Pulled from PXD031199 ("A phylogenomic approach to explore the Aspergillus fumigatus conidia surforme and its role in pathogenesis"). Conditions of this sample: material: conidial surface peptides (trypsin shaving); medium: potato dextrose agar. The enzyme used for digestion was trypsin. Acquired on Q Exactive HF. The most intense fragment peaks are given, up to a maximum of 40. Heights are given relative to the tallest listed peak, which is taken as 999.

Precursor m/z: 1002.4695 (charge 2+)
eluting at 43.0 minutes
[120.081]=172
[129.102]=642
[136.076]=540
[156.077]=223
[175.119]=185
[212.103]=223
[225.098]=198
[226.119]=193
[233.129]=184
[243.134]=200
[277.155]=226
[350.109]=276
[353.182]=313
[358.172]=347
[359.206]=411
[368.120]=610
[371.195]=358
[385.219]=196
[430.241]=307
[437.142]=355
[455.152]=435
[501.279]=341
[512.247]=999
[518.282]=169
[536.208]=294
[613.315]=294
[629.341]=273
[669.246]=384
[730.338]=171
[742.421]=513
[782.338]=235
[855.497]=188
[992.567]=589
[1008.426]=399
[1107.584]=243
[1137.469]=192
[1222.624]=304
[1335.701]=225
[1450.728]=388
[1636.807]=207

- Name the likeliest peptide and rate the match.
  DDHSVDIDDHILQAAPSR - almost certain, 99%

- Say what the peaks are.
  368.120 is b3, 992.567 is y9, 742.421 is y7, 455.152 is b4, 359.206 is y3, 1450.728 is y13, 669.246 is b6, 437.142 is b4-H2O, 501.279 is y5, 430.241 is y4, 1222.624 is y11, 536.208 is b5-H2O, 350.109 is b3-H2O, 629.341 is y6, 1107.584 is y10, 782.338 is b7, 1335.701 is y12, 1636.807 is y15, 225.098 is int HS, 855.497 is y8, 175.119 is y1